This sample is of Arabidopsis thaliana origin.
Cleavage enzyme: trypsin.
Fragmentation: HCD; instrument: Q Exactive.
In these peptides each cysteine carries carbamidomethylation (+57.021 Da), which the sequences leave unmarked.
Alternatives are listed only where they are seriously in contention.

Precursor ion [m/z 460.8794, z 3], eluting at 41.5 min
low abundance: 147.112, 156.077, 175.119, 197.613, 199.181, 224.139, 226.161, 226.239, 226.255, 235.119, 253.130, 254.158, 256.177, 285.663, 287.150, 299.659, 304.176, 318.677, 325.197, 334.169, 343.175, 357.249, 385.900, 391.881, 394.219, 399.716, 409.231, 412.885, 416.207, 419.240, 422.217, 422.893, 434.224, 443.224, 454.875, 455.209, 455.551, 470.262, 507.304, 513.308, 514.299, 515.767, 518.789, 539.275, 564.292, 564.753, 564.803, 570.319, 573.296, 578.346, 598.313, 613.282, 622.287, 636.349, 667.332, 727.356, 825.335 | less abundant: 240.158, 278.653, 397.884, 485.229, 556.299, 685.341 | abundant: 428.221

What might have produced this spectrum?
RVCS(ph)LEFRPH
Match confidence: 99%
Other contenders: none found

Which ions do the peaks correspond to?
  156.077 y1
  235.119 y2-H2O
  253.130 y2
  256.177 b2
  278.653 y4++
  299.659 b5-H3PO4++
  304.176 internal-FR
  334.169 y5-H2O++
  343.175 y5++
  399.716 y6++
  409.231 y3
  416.207 b3
  428.221 p-H3PO4+++
  434.224 y7-H3PO4++
  454.875 p-H2O+++
  455.209 p-NH3+++
  485.229 b4-H3PO4
  515.767 b8-H3PO4++
  539.275 y4-NH3
  556.299 y4
  564.292 b9-H3PO4++
  564.753 b8++
  598.313 b5-H3PO4
  613.282 b9++
  667.332 y5-H2O
  685.341 y5
  727.356 b6-H3PO4
  825.335 b6